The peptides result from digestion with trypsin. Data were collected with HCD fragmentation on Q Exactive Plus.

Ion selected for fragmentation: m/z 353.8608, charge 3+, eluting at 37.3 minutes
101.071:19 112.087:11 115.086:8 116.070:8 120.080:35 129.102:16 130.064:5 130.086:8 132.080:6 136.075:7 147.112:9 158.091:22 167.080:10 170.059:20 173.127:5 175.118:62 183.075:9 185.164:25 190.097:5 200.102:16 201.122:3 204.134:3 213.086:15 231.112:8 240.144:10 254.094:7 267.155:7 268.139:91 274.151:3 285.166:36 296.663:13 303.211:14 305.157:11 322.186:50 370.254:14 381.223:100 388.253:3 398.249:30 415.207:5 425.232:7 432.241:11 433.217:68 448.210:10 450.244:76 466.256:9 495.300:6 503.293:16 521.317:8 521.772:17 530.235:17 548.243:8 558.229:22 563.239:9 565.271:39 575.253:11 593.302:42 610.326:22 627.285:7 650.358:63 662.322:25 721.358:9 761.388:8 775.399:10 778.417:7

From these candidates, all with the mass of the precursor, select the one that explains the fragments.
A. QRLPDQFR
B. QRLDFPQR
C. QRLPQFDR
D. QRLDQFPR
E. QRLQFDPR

A, which is QRLPDQFR.

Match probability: 99%
Ions assigned: 101.07 [a1], 112.09 [immonium R-NH3], 120.08 [immonium F], 158.09 [y1-NH3], 175.12 [y1], 213.09 [PD internal], 267.16 [b2-H2O], 268.14 [b2-NH3], 285.17 [b2], 296.66 [b5-H2O²⁺], 305.16 [y2-NH3], 322.19 [y2], 370.25 [a3], 381.22 [b3-NH3], 398.25 [b3], 433.22 [y3-NH3], 450.24 [y3], 466.26 [y7²⁺], 495.30 [b4], 548.24 [y4-NH3], 565.27 [y4], 593.30 [b5-NH3], 610.33 [b5], 662.32 [y5], 721.36 [b6-NH3], 775.40 [y6]